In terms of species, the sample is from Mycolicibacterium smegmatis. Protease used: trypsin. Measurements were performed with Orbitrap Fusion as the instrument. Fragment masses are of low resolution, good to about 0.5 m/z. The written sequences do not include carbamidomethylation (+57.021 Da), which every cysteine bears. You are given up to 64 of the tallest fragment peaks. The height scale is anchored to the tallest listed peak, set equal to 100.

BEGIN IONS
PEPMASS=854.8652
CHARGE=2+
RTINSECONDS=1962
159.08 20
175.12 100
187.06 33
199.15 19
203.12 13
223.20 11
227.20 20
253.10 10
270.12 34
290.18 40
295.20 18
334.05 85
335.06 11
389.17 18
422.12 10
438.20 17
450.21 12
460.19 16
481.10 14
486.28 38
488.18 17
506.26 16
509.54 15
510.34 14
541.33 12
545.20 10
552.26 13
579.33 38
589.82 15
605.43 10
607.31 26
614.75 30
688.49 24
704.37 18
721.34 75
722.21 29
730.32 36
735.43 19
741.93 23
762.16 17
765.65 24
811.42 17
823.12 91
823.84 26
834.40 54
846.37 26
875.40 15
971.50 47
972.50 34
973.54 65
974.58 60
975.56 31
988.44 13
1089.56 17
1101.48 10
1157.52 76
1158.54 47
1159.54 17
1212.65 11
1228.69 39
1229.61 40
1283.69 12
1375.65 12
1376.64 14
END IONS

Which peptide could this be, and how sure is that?
DAM(ox)FAGEHINTSEDR
Confidence: 99%

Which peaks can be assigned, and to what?
159.08: a2
175.12: y1
187.06: b2
290.18: y2
334.05: b3
438.20: b8++
481.10: b4
486.28: y8++
488.18: y4-H2O
506.26: y4
552.26: b5
579.33: y10++
607.31: y5
614.75: y11++
688.49: y12++
704.37: y6-NH3
721.34: y6
722.21: y6 13C
834.40: y7
875.40: b8
971.50: y8
972.50: y8 13C
988.44: b9
1157.52: y10
1158.54: y10 13C
1228.69: y11
1375.65: y12

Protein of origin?
Glucose-6-phosphate isomerase (pgi, A0R3N9), residues 78 to 92.

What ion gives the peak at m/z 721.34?
The signal at m/z 721.34 is annotated y6: the last 6 residues (NTSEDR), charge 1+.